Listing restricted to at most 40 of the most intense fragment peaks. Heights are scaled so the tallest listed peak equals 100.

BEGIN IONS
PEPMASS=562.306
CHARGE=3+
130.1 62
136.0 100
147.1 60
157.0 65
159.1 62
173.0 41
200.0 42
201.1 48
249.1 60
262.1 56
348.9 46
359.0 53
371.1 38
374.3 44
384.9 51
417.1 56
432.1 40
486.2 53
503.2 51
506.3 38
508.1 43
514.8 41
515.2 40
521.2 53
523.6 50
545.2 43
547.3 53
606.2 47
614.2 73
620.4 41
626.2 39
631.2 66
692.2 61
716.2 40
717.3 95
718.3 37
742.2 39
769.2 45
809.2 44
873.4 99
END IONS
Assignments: y1+ +K (147.1); y4+ +FRP (547.3); y6+ +AV (717.3); y8+ +GV (873.4); y14+++ (508.1); a2+ (249.1); immonium Y (136.0); y6+ isotope (718.3)
Leading candidate: YLSVDAYGVAVFRPK
Conf.: 0.90
Chemical formula: C80H121N19O21
Calculated monoisotopic mass: 1683.8984 Da
Explained intensity: 26%
Protein: Peptidase M16-like (Tery_4342, Q10WP0)
Position in protein: 417-431
Species: Trichodesmium erythraeum
Neutral mass: 1683.896 Da
Residues whose order the peaks leave open: L2-Y7, G8-V9, A10-V11, F12-P14

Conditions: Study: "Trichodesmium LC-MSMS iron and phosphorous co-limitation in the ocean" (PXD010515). Source species: Trichodesmium erythraeum IMS101. Sample conditions: strain: IMS101. The proteins had been digested by trypsin. Spectrometer: Orbitrap Fusion. Fragment masses are of low resolution, good to about 0.5 m/z.